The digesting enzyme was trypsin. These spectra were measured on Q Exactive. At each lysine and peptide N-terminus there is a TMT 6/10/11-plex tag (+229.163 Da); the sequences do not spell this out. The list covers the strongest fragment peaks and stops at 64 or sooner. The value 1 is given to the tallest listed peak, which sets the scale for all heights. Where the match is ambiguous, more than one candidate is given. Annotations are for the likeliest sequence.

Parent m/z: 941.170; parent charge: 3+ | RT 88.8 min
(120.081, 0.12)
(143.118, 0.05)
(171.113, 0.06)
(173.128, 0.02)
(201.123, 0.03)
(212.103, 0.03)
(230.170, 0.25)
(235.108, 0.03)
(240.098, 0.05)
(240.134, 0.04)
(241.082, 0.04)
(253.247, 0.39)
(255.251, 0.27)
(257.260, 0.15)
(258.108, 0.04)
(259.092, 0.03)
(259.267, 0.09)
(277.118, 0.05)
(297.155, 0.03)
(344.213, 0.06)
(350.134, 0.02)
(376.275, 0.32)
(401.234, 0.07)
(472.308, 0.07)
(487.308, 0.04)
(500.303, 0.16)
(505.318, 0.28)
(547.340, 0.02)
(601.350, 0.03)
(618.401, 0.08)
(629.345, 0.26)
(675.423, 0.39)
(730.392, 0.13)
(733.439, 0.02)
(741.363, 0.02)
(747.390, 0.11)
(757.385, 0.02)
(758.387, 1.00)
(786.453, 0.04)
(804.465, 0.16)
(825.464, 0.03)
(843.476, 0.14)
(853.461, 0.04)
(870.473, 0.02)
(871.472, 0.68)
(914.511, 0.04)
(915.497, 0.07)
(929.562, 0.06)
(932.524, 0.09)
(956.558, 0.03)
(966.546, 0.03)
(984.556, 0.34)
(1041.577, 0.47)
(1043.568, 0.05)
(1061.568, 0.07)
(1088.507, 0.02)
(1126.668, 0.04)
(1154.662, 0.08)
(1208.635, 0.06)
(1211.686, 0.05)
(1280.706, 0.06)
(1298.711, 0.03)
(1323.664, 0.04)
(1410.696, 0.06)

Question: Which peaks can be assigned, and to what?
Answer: 376.28 (y(1) +K); 505.32 (y(2) +E); 618.40 (y(3) +L); 675.42 (y(4) +G); 804.47 (y(5) +E); 932.52 (y(6) +Q); 1061.57 (y(7) +E); 1208.64 (y(8) +F); 1323.66 (y(9) +D); 1410.70 (y(10) +S); 344.21 (b(1) +N); 401.23 (b(2) +G); 500.30 (b(3) +V); 629.35 (b(4) +E); 758.39 (b(5) +E); 871.47 (b(6) +I); 984.56 (b(7) +L); 1041.58 (b(8) +G); 1154.66 (b(9) +L); 1211.69 (b(10) +G); 1298.71 (b(11) +S); 487.31 (y(2)-H2O); 786.45 (y(5)-H2O); 914.51 (y(6)-H2O); 915.50 (y(6)-NH3); 741.36 (b(5)-NH3); 853.46 (b(6)-H2O); 966.55 (b(7)-H2O); 1280.71 (b(11)-H2O); 472.31 (a(3)); 601.35 (a(4)); 730.39 (a(5)); 843.48 (a(6)); 956.56 (a(7)); 1126.67 (a(9)); 143.12 (int(LG-CO)); 171.11 (int(LG)); 173.13 (int(SL-CO)); 201.12 (int(SL)); 240.10 (int(EQ-H2O)); 241.08 (int(EE-H2O)); 258.11 (int(EQ)); 259.09 (int(EE)); 277.12 (int(FE)); 350.13 (int(SDF)); 120.08 (immonium F); 230.17 (tag ion)

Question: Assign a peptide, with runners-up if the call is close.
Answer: NGVEEILGLGSLSDFEQEGLEK
Conf.: very high, 99%
Could also be: none found

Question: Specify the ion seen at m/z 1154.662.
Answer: That's b(9) at m/z 1154.662, in other words the first 9 residues (NGVEEILGL), charge 1+.